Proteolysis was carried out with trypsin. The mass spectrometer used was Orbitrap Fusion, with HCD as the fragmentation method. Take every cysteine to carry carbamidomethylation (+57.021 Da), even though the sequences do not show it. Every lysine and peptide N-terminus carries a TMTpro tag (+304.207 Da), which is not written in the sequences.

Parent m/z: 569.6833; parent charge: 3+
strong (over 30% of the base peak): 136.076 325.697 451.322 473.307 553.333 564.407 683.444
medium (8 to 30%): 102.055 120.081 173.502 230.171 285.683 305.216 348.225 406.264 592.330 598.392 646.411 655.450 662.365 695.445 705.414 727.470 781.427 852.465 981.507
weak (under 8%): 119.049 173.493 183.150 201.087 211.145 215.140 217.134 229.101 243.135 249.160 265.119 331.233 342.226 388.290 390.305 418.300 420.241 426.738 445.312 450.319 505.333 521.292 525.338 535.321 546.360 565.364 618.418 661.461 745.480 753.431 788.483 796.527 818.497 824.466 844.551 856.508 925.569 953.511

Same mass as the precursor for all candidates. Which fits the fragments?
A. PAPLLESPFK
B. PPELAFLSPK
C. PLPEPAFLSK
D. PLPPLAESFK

Selected: A, PAPLLESPFK.

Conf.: 0.99
Annotated peaks: 102.055 (immonium E) | 120.081 (immonium F) | 305.216 (cleaved tag) | 348.225 (y_3++) | 445.312 (a_2) | 451.322 (y_1) | 473.307 (b_2) | 598.392 (y_2) | 655.450 (a_4) | 683.444 (b_4) | 695.445 (y_3) | 796.527 (b_5) | 925.569 (b_6)